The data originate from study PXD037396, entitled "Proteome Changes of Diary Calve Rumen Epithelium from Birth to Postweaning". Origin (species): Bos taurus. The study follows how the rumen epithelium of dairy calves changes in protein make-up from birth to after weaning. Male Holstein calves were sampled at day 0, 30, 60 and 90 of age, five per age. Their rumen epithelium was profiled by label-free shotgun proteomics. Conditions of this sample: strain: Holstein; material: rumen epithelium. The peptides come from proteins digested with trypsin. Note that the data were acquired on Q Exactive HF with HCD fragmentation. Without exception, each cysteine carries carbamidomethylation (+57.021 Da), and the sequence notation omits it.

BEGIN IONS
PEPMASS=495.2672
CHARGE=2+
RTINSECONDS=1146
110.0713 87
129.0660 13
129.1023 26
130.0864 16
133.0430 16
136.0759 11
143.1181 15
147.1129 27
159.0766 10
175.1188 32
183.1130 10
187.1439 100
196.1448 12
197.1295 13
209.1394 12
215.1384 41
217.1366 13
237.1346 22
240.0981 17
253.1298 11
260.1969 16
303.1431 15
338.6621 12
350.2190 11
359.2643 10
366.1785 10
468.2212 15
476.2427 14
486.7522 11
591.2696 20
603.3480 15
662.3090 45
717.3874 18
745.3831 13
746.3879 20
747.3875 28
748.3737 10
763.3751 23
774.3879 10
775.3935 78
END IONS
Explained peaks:
- 175.1188: y1 +R
- 476.2427: y4 +EAT
- 591.2696: y5 +D
- 662.3090: y6 +A
- 775.3935: y7 +L
- 215.1384: b2 +TL
- 197.1295: b2-18
- 187.1439: a2
- 486.7522: prec-17(2+)
Hits:
* TLLADEATR, 0.99
Chemical formula: C41H72N12O16
Calculated mass: 988.5189 Da
Precursor error: +0.9 ppm
Share of listed intensity explained: 40%
Cleavages seen: 5 of 8
Observed mass: 988.520 Da
Order not fixed by the main ion series: T1-L2, E6-T8